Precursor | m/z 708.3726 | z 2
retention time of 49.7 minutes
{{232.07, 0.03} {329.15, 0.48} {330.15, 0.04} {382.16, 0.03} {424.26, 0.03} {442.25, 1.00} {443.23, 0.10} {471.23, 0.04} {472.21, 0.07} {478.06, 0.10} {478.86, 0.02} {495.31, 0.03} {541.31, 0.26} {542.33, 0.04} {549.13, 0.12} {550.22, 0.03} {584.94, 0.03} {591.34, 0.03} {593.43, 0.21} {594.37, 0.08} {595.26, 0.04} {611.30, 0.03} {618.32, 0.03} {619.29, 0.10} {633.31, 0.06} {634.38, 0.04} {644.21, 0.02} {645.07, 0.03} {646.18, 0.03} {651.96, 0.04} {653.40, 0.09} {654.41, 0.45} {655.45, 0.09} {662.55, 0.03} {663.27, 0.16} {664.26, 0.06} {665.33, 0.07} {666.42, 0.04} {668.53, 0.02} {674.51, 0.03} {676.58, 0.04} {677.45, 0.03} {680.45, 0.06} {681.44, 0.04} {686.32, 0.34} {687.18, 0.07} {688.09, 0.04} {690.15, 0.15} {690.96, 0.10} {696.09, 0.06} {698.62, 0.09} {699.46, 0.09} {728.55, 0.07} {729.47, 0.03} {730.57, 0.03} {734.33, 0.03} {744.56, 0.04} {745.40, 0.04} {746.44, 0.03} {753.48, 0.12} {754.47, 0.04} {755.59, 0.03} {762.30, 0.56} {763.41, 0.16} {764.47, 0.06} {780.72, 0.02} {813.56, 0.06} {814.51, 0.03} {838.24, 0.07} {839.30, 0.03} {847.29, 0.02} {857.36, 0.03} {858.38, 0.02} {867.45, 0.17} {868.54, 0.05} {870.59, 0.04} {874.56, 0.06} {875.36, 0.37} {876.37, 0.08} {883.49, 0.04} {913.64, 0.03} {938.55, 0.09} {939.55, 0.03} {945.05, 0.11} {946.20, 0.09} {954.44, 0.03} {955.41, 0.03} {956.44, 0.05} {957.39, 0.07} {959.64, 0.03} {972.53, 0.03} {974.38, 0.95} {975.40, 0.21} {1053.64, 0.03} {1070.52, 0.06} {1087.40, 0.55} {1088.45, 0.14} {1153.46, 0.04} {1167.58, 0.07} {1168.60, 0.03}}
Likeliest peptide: (pyro)-QHNDANVLVLPGR
Confidence in the match: 50%
Runners-up: (pyro)-QHNDANVIVLPGR [50%]
Assigned peaks for the first candidate: y4 442.25; b9 974.38; b7 762.30; b10 1087.40; y3 329.15; y6 654.41; b8 875.36; y5 541.31; b9 isotope 975.40; y8 867.45; b6 663.27; b7 isotope 763.41; b10 isotope 1088.45; b5 549.13; y7 753.48; b4 478.06; y4 isotope 443.23; y6 isotope 655.45; y9 938.55; b8 isotope 876.37; b9-17 957.39; b10-17 1070.52; b6 isotope 664.26; y8 isotope 868.54; b9-18 956.44; y7 isotope 754.47; y5 isotope 542.33; a7 734.33; y10 1053.64; b5 isotope 550.22; y4-18 424.26; y9 isotope 939.55; b8-18 857.36

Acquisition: For digestion, trypsin was used. Acquisition: CID on LTQ Orbitrap Velos. Expect fragment mass errors of up to 0.5 m/z.